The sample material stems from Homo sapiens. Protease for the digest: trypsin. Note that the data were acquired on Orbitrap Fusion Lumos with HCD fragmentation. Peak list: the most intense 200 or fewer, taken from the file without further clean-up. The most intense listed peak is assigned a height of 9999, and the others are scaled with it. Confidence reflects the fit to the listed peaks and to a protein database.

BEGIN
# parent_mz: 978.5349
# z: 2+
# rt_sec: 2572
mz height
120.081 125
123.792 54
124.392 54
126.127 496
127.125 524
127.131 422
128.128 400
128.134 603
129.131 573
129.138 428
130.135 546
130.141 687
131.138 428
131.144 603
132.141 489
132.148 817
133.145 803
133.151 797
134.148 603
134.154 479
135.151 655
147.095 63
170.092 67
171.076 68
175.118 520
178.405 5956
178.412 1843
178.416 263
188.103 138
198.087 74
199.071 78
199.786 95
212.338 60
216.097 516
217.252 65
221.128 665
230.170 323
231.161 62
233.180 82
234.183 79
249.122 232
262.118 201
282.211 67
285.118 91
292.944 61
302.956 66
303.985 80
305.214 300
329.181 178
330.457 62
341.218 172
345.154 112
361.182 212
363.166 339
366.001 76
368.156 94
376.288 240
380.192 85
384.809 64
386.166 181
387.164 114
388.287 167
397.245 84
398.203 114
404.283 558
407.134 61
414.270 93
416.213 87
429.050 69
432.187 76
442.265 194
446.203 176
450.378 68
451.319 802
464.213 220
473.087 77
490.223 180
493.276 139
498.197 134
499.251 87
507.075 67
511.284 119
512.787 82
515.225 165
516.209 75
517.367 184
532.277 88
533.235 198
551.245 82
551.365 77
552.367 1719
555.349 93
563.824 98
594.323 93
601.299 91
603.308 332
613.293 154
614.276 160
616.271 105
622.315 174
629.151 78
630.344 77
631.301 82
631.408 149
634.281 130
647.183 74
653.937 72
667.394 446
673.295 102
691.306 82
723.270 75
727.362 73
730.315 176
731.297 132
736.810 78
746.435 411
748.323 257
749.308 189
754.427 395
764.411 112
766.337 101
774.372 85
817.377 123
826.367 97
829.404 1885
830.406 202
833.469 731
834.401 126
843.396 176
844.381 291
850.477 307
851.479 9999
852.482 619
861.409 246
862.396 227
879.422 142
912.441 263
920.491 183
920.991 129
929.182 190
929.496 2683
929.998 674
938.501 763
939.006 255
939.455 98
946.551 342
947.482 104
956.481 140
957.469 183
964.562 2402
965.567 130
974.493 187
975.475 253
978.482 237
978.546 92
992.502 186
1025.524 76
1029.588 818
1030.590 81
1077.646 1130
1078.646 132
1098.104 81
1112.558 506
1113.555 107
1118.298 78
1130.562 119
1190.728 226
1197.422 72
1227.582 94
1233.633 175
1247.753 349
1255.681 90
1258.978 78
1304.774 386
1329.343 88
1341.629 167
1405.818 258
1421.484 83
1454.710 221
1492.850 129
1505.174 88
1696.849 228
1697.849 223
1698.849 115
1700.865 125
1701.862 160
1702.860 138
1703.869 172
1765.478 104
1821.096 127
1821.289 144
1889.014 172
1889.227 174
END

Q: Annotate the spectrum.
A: Imm-F 120.081; reporter 126.127; reporter 127.125; reporter 127.131; reporter 128.128; reporter 128.134; reporter 129.131; reporter 129.138; reporter 130.135; reporter 130.141; reporter 131.138; reporter 131.144; reporter 132.141; reporter 132.148; reporter 133.145; reporter 133.151; reporter 134.148; reporter 134.154; reporter 135.151; internal NT-28 188.103; internal NT-18 198.087; internal NT 216.097; a2 221.128; b2 249.122; internal FN 262.118; tag ion 305.214; internal TGGL 329.181; internal GGLL 341.218; b3-18 345.154; b3 363.166; b4-18 446.203; y1 451.319; b4 464.213; b5-18 533.235; b5 551.245; y2 552.367; b6-18 634.281; y3 667.394; b7-18 691.306; b8-18 748.323; b8-17 749.308; y4 754.427; b8 766.337; y5-18 833.469; y5 851.479; y5 13C 852.482; b9-18 861.409; b9-17 862.396; b9 879.422; y6-18 946.551; y6 964.562; y6 13C 965.567; b10-18 974.493; b10-17 975.475; b10 992.502; y7 1077.646; y7 13C 1078.646; y8 1190.728; y9 1247.753; y10 1304.774; y11 1405.818; y12 1492.850

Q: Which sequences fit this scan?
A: TFNTSTGGLLLPSDTK(+304.21) [99%]

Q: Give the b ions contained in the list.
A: b2, b3, b4, b5, b8, b9 and b10.

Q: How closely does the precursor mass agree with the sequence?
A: The theoretical m/z is 978.5341, which gives an error of +0.8 ppm.

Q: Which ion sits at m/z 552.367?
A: m/z 552.367 is labelled y2, which refers to the last 2 residues (TK), charge 1+.